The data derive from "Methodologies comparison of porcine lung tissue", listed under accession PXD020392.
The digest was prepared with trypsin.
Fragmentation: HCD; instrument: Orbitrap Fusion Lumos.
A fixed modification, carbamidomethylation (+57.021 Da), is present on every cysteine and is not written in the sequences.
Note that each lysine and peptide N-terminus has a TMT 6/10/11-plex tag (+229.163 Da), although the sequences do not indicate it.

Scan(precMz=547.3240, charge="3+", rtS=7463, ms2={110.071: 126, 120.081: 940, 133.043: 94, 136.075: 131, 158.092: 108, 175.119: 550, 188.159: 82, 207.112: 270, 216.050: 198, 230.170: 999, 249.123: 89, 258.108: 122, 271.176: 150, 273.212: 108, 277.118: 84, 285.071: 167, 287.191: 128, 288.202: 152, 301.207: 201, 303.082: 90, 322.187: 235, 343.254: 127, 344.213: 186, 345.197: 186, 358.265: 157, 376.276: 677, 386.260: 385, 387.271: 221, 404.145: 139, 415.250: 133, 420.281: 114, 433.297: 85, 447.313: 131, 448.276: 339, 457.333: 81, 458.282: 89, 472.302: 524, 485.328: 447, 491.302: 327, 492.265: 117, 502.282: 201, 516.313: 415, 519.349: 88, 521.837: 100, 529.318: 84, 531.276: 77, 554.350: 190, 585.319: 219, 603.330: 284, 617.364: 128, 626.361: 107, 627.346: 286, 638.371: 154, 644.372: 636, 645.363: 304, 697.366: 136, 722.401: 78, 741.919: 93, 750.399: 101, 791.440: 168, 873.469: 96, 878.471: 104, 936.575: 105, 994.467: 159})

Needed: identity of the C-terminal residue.
Arginine, i.e. R.

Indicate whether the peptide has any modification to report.
None to report.

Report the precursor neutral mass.
Mass (neutral) 1638.950 Da, computed as (m/z − 1.00728) × 3.

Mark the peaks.
230.170 (whole tag), 120.081 (F immonium), 175.119 (y1), 472.302 (b4²⁺), 322.187 (y2), 697.366 (y5), 158.092 (y1-NH3), 521.837 (b5²⁺)

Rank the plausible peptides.
1. KLQDVFEFR [98%]